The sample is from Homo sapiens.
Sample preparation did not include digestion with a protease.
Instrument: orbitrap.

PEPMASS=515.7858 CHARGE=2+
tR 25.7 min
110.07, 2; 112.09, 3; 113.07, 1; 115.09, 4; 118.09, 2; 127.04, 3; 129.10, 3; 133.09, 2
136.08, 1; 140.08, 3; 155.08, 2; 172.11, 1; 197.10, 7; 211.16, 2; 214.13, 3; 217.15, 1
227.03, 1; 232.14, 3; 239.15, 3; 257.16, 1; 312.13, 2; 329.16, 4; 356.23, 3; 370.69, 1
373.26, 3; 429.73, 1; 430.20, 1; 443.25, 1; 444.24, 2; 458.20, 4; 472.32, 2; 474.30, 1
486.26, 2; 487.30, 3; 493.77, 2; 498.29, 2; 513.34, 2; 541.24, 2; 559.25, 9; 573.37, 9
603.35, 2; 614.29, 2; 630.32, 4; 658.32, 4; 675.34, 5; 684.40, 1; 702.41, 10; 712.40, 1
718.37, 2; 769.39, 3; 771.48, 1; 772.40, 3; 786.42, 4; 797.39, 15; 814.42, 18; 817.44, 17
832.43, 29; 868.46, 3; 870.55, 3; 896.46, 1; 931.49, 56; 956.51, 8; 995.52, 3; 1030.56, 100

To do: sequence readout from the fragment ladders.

The neutral mass calculated from the precursor m/z 515.7858 and charge 2+ is 1029.557 Da.

y fragments, read from the C-terminus, starting with one water and one proton (19.018):
y1 118.09: +99.07 = V
y2 217.15: +99.06 = V
y3 373.26: +156.11 = R
y4 472.32: +99.06 = V
y5 573.37: +101.05 = T
y6 702.41: +129.04 = E
y7 817.44: +115.03 = D
Final y -> MH+: 213.12 = a gap (could be G + R, or N + V, in either order)

Series: b; read from: N-terminus; start: a proton (1.007):
b2 214.13: +213.12 = a gap (could be G + R, or N + V, in either order)
b3 329.16: +115.03 = D
b4 458.20: +129.04 = E
b5 559.25: +101.05 = T
b6 658.32: +99.07 = V
b7 814.42: +156.10 = R
Remainder from the last b ion to MH+ minus water: 198.13 = a mass that would fit V + V

The steps fix <gap 213.12>DETVRVV, where a mass stands for residues that they leave open.

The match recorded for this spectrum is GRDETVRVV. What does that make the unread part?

The gap of 213.12 is GR, calculated 213.123.
The whole peptide comes to 1029.557 Da, against 1029.557 measured.

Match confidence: 99%
Fragment ions:
118.09 y_1 +V
217.15 y_2 +V
373.26 y_3 +R
472.32 y_4 +V
573.37 y_5 +T
702.41 y_6 +E
817.44 y_7 +D
214.13 b_2 +GR
329.16 b_3 +D
458.20 b_4 +E
559.25 b_5 +T
658.32 b_6 +V
814.42 b_7 +R
356.23 y_3-NH3
684.40 y_6-H2O
956.51 y_8-NH3
197.10 b_2-NH3
312.13 b_3-NH3
541.24 b_5-H2O
797.39 b_7-NH3
896.46 b_8-NH3
430.20 a_4
630.32 a_6
786.42 a_7
1030.56 precursor
112.09 imm. R-NH3